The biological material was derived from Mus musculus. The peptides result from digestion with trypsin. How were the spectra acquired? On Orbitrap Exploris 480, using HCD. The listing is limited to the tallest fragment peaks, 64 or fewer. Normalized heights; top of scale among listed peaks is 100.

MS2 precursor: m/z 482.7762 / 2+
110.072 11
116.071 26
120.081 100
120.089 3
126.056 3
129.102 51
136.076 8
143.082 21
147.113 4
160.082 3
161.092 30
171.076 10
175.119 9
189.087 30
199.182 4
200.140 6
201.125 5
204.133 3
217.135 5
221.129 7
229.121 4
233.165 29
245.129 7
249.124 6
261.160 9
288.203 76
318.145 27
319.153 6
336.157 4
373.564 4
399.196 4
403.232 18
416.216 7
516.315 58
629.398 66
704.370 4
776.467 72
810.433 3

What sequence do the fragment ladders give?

Precursor record: m/z 482.7762 | charge 2+ | neutral mass 963.538 Da.

y series (read from the C-terminus; start 19.018, water plus a proton):
y1 175.119: +156.101 = R
y2 288.203: +113.084 = L/I
y3 403.232: +115.029 = D
y4 516.315: +113.083 = L/I
y5 629.398: +113.083 = L/I
y6 776.467: +147.069 = F
Remaining mass between the last y ion and MH+: 188.08 = perhaps G + M, or S + T (order unknown)

The b series is read from the N-terminus and starts from a proton (1.007):
b2 189.087: +188.080 = perhaps G + M, or S + T (order unknown)
b3 336.157: +147.070 = F

The steps fix [gap 188.080]FLLDLR, where a mass stands for residues that they leave open. L stands for leucine or isoleucine, which have the same mass.

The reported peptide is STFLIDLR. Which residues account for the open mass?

The gap of 188.080 is ST, calculated 188.080.
Whole peptide: calculated 963.539 Da, measured 963.538.

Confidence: 99%
Assigned peaks: 120.081 = immonium F, 161.092 = a_2, 171.076 = b_2-H2O, 175.119 = y_1, 189.087 = b_2, 221.129 = internal-TF-CO, 233.165 = internal-FL-CO, 249.124 = internal-TF, 261.160 = internal-FL, 288.203 = y_2, 318.145 = b_3-H2O, 336.157 = b_3, 403.232 = y_3, 516.315 = y_4, 629.398 = y_5, 776.467 = y_6